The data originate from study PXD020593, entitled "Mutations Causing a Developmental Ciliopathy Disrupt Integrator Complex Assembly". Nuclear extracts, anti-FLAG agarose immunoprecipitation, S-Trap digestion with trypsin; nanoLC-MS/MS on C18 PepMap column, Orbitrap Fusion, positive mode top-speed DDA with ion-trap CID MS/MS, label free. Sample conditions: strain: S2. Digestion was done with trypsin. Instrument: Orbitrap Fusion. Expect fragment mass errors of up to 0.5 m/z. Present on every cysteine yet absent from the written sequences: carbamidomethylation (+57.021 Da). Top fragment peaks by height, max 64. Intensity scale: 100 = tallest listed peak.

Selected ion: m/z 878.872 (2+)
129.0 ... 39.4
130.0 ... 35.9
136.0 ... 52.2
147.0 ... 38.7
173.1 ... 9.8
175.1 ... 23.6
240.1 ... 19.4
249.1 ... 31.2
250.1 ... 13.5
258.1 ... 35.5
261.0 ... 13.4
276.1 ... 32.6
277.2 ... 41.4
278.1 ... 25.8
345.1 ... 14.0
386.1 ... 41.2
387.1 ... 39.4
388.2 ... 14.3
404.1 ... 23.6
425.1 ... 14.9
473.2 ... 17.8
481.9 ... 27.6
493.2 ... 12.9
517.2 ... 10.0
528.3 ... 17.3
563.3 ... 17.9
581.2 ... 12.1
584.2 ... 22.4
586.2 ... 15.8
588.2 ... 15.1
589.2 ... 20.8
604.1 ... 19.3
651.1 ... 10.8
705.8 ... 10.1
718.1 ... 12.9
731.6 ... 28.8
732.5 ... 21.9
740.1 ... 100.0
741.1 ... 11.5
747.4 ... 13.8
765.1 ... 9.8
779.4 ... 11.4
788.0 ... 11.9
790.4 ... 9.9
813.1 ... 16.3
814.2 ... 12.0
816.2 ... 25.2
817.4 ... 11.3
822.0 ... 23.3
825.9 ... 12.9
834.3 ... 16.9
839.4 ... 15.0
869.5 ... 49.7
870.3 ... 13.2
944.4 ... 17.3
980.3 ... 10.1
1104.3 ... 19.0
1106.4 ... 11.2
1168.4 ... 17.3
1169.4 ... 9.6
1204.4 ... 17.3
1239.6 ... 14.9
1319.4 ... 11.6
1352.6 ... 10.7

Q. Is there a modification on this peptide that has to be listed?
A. Negative.

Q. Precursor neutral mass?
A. 1755.729 Da, where the mass equals 2 times (m/z − 1.00728).

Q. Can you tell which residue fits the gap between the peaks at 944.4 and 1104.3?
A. A gap of 159.9 fits cysteine (C) with carbamidomethylation, residue mass 160.0.

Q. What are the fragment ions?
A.
ion	m/z
y1	175.1
y3	345.1
y4	473.2
y5	586.2
y7	816.2
y8	944.4
y9	1104.3
y11	1319.4
y12 2+	740.1
b6	813.1
b2-NH3	261.0
p-H2O 2+	869.5
y7 isotope	817.4

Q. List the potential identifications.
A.
- YNCTNCQDDIQGIR, very strong, 99%

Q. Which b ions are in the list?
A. b6.

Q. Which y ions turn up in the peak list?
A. y1, y3, y4, y5, y7, y8, y9, y11 and y12.